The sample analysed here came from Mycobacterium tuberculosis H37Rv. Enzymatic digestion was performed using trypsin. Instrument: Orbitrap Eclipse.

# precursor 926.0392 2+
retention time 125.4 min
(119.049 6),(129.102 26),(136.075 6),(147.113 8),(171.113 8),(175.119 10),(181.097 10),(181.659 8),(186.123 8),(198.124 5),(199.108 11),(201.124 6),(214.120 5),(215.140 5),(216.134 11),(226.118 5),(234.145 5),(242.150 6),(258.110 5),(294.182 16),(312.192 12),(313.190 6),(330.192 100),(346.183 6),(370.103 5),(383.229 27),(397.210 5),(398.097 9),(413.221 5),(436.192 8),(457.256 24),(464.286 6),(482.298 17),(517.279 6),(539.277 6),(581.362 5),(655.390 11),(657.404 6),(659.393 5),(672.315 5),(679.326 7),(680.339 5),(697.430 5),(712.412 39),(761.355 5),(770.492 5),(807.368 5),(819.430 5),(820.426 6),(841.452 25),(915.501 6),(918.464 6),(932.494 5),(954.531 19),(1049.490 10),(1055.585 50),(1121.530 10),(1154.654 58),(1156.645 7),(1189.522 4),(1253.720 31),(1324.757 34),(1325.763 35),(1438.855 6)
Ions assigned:
m/z 175.119: y1 +R
m/z 346.183: y3 +NG
m/z 655.390: y6 +PIV
m/z 712.412: y7 +G
m/z 841.452: y8 +E
m/z 954.531: y9 +L
m/z 1055.585: y10 +T
m/z 1154.654: y11 +V
m/z 1253.720: y12 +V
m/z 1324.757: y13 +A
m/z 216.134: b2 +SK
m/z 313.190: b3 +P
m/z 697.430: b7
m/z 198.124: b2-H2O
m/z 199.108: b2-NH3
m/z 397.210: b4-NH3
m/z 294.182: int(PTI-H2O)
m/z 312.192: int(PTI)
m/z 383.229: int(PTIA)
m/z 482.298: int(PTIAV)
m/z 581.362: int(PTIAVV)
m/z 1325.763: y13 isotope
Best match: SKPTIAVVTLEGPIVNGR (98%)
Theoretical neutral mass: 1850.0625 Da
Explained intensity: 52%
Bond coverage: 12 of 17
Organism: Mycobacterium tuberculosis
Order not fixed by the main ion series: S1-K2, T4-I5, P13-V15, N16-G17